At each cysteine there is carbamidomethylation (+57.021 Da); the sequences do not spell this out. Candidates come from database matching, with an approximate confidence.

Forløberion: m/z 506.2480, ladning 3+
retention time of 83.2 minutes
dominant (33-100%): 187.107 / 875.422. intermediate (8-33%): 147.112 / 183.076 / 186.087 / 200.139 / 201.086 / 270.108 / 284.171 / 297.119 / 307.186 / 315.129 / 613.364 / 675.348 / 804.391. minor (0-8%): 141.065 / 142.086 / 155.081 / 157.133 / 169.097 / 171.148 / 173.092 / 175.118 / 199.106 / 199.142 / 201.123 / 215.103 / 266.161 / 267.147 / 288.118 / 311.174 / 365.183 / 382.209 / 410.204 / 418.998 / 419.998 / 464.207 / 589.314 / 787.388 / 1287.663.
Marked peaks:
147.112 y_1
284.171 y_2
675.348 y_5
804.391 y_6
875.422 y_7
215.103 b_2
266.161 y_2-H2O
267.147 y_2-NH3
187.107 a_2
173.092 int(EA-CO)
183.076 int(EA-H2O)
186.087 int(AN)
201.086 int(EA)
297.119 int(EAN-H2O)
315.129 int(EAN)
Call: DVEANIAEYEVHK
Match confidence: confident, 99%
Modifications: none
Chemical formula: C66H101N17O24
Calculated monoisotopic mass: 1515.7205 Da
Precursor error: +1.1 ppm
Explained intensity: 68%
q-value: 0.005
Organism: Bdellovibrio bacteriovorus
Residues the ladder does not order: D1-V2, E3-I6, Y9-V11

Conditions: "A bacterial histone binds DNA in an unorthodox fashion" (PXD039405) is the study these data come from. Sample conditions: organism: Bdellovibrio bacteriovorus; material: cells; extract: whole cell extract; method: Q Exactive, HCD, 120 min gradient. Proteins were cut into peptides with trypsin. Fragmented using HCD.